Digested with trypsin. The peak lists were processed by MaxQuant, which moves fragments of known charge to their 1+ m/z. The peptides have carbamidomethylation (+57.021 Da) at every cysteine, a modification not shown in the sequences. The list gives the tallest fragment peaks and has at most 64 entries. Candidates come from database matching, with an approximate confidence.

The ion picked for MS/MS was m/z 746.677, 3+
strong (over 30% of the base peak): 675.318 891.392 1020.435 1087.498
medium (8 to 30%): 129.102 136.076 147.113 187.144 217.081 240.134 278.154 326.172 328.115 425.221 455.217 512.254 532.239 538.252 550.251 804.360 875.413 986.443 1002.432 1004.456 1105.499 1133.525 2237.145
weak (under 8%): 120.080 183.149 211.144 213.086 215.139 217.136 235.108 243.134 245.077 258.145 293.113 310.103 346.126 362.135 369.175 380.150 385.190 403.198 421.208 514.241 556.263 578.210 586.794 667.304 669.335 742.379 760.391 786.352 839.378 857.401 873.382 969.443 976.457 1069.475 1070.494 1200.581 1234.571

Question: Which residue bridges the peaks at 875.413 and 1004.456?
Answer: They sit 129.043 apart, and that matches glutamate (E) (residue mass 129.043).

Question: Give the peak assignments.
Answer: 147.11 y1 +K, 278.15 y2 +M, 425.22 y3 +F, 512.25 y4 +S, 675.32 y5 +Y, 804.36 y6 +E, 891.39 y7 +S, 1020.44 y8 +E, 1133.53 y9 +I, 1234.57 y10 +T, 258.15 b2 +EK, 421.21 b3 +Y, 550.25 b4 +E, 760.39 b6 +PL, 875.41 b7 +D, 1004.46 b8 +E, 1105.50 b9 +T, 129.10 y1-H2O, 786.35 y6-H2O, 873.38 y7-H2O, 1002.43 y8-H2O, 240.13 b2-H2O, 403.20 b3-H2O, 532.24 b4-H2O, 742.38 b6-H2O, 857.40 b7-H2O, 986.44 b8-H2O, 1087.50 b9-H2O, 1200.58 b10-H2O, 976.46 a8, 183.15 int PL-CO, 187.14 int TI-CO, 211.14 int PL, 215.14 int TI, 217.08 int ES, 235.11 int SF, 243.13 int IE, 245.08 int DE, 293.11 int YE, 326.17 int PLD, 328.12 int DET-H2O, 346.13 int DET, 455.22 int EPLD, 556.26 int PLDET, 120.08 imm. F, 136.08 imm. Y

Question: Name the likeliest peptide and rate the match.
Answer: EKYEPLDETIESEYSFMK
P(correct): 99%

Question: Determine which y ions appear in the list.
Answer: y1, y2, y3, y4, y5, y6, y7, y8, y9 and y10.

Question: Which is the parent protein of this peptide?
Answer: 6-phosphofructo-2-kinase/fructose-2, 6-bisphosphatase isoform X1 (LOC113501737, A0A7E5WDF3, Trichoplusia ni), residues 229 to 246.